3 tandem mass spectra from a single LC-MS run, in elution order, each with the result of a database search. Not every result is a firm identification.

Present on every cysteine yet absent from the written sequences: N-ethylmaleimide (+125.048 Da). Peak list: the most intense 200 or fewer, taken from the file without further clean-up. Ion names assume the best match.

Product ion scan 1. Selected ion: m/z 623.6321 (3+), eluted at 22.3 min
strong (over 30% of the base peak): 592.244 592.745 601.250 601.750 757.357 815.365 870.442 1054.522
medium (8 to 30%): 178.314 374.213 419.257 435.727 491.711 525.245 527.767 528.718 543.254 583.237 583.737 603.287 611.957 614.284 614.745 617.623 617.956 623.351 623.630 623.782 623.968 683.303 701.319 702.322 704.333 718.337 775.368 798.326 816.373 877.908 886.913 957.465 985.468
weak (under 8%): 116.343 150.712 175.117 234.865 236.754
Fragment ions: no assignments
Candidates, best first: no reliable match

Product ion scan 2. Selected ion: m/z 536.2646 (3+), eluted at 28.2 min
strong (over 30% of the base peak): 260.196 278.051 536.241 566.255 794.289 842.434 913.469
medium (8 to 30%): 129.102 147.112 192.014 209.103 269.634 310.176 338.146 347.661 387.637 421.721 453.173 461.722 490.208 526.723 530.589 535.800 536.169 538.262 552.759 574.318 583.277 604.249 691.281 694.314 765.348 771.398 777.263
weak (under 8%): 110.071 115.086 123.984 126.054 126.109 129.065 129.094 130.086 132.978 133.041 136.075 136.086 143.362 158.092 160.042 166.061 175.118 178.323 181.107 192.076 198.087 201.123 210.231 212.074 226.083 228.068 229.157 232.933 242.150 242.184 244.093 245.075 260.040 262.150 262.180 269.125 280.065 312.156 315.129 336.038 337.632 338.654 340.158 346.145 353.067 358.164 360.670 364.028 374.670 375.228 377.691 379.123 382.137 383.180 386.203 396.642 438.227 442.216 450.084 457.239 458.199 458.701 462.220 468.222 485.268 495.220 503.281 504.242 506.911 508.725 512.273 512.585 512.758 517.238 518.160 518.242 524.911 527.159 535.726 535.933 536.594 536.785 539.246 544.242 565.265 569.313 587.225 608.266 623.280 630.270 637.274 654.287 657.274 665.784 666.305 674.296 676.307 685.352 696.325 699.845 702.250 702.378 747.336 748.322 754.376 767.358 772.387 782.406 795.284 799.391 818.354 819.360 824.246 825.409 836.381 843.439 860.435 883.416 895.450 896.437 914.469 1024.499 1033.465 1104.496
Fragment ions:
147.11,y1+ +K
260.20,y2+ +I
503.28,y4+ +QD
574.32,y5+ +A
702.38,y6+ +Q
771.40,y7+ +S[-18.0106]
386.20,y7++
842.43,y8+ +A
421.72,y8++
913.47,y9+ +A
457.24,y9++
699.85,y13++
512.59,y14+++ +H
209.10,b2+ +AH
338.15,b3+ +E
453.17,b4+ +D
566.26,b5+ +I
694.31,b6+ +Q
347.66,b6++
765.35,b7+ +A
383.18,b7++
836.38,b8+ +A
1033.47,b10+ +S[-18.0106]Q
517.24,b10++
1104.50,b11+ +A
552.76,b11++
674.30,b13++ +QD
129.10,y1-H2O+
130.09,y1-NH3+
242.18,y2-H2O+
485.27,y4-H2O+
685.35,y6-NH3+
754.38,y7-NH3+
377.69,y7-NH3++
825.41,y8-NH3+
896.44,y9-NH3+
1024.50,y10-NH3+
512.76,y10-NH3++
676.31,b6-H2O+
338.65,b6-H2O++
747.34,b7-H2O+
748.32,b7-NH3+
819.36,b8-NH3+
508.73,b10-NH3++
544.24,b11-NH3++
608.27,b12-NH3++
665.78,b13-NH3++
181.11,a2+
538.26,a5+
530.59,p-NH3+++
198.09,S[-18.0106]Q internal
242.15,IQ internal
244.09,QD internal
245.08,ED internal
269.13,AS[-18.0106]Q internal
315.13,AQD internal
340.16,QAAS[-18.0106] internal
382.14,HED internal
495.22,HEDI internal
110.07,immonium H
843.44,y8+ isotope
914.47,y9+ isotope
Candidates, best first:
1. AHEDIQAAS[-18.0106]QAQDIK | 0.90
Molecular formula: C67H107N21O25 | Share of listed intensity explained: 45% | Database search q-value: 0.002

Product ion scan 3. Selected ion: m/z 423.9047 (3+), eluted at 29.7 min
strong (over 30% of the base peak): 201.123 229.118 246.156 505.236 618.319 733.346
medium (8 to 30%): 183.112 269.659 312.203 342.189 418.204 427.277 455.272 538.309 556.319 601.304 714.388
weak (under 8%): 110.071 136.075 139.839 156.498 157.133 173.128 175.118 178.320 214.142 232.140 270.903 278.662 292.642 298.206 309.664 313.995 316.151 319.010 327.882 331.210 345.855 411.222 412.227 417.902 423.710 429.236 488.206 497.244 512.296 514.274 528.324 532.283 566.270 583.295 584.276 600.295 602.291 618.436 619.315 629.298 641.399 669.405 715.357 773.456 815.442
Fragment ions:
175.12,y1+ +R
232.14,y2+ +G
331.21,y3+ +V
514.27,y5+ +NS[-18.0106]
601.30,y6+ +S
714.39,y7+ +I
815.44,y8+ +T
342.19,b3+ +RAN
455.27,b4+ +I
556.32,b5+ +T
278.66,b5++
669.41,b6+ +I
497.24,y5-NH3+
583.30,y6-H2O+
584.28,y6-NH3+
292.64,y6-NH3++
538.31,b5-H2O+
269.66,b5-H2O++
427.28,a4+
528.32,a5+
417.90,p-H2O+++
Candidates, best first:
1. RANITISNS[-18.0106]VGR | 0.70
2. RANITIS[-18.0106]NSVGR | 0.15
These differ only in where the modification sits.

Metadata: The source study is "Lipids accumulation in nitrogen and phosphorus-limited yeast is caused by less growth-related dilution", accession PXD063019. Species in the dataset: Yarrowia lipolytica and Rhodotorula toruloides. Experimental condition: strain: IFO0880; material: cells; method: label-free data-dependent acquisition, Orbitrap Fusion Lumos. Enzyme used for proteolysis: trypsin. Fragment ions were generated by HCD.